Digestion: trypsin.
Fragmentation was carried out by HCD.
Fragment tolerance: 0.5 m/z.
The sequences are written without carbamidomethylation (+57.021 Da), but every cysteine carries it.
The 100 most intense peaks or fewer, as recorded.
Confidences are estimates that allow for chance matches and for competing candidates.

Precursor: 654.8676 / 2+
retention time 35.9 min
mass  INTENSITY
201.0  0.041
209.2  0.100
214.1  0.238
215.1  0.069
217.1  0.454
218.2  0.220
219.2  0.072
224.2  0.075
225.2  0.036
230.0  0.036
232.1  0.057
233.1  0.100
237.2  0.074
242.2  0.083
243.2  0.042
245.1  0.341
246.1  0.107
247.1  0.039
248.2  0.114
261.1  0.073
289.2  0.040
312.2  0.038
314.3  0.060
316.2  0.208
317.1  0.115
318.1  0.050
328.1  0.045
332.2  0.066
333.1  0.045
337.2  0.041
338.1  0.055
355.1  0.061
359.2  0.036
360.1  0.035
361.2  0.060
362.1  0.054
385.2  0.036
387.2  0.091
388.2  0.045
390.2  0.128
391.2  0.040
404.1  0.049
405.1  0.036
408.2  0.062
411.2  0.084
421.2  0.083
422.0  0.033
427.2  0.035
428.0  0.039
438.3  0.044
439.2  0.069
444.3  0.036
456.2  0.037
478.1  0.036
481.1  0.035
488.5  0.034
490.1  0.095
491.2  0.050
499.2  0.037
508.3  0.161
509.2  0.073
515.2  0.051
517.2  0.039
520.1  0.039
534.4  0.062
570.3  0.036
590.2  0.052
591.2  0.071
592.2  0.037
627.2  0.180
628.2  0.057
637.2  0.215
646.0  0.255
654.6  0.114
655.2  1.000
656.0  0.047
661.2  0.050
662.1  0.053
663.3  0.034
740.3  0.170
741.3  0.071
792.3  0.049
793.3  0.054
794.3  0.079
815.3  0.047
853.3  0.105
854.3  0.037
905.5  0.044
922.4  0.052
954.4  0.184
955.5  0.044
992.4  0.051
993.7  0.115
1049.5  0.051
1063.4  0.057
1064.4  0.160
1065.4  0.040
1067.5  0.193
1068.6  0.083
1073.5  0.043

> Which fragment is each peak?
214.1 [a2 or y2-H2O], 232.1 [y2], 242.2 [b2], 337.2 [b3-H2O], 338.1 [b3-NH3], 355.1 [b3], 361.2 [y3], 427.2 [y7++], 438.3 [b4-H2O], 439.2 [b4-NH3], 456.2 [b4], 490.1 [y4], 534.4 [y9++], 627.2 [y5], 628.2 [y5 M+1], 646.0 [parent-H2O++], 740.3 [y6], 741.3 [y6 M+1], 853.3 [y7], 854.3 [y7 M+1], 954.4 [y8], 955.5 [y8 M+1], 1067.5 [y9], 1068.6 [y9 M+1]

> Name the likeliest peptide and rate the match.
QILTILHEEGR [almost certain]

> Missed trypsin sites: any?
No missed sites.

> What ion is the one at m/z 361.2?
m/z 361.2 is identified as y3, representing the last 3 residues (EGR), charge 1+.

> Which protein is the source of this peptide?
Uncharacterized HTH-type transcriptional regulator YwrC (ywrC, O05217), residues 18 to 28.